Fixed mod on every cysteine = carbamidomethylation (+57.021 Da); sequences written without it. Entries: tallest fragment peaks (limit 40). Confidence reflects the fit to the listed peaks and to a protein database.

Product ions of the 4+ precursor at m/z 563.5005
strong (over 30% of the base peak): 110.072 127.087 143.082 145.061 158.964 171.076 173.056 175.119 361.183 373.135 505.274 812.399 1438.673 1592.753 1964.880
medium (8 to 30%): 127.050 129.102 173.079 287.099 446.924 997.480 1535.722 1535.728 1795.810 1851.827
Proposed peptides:
- DGNP(ox)GSDGPP(ox)GRDGQP(ox)GH(ox)KGER (35%)
- none of these (65%)
Observed mass: 2249.973 Da
Labelled peaks:
1592.753	y15
812.399	y7
171.076	internal P(ox)G
110.072	Imm-H
1964.880	y19
143.082	internal P(ox)G-CO
173.056	b2
1438.673	y13
373.135	internal P(ox)GSD
361.183	y3
145.061	a2
175.119	y1
1535.728	y14
997.480	y9
287.099	b3
1851.827	y18

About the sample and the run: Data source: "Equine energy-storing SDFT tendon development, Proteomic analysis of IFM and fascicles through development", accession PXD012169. Species of origin: Equus caballus. Sample details: material: superficial digital flexor tendon fascicles; time: 0-1 month. The digestion used trypsin. These spectra were measured on Q Exactive.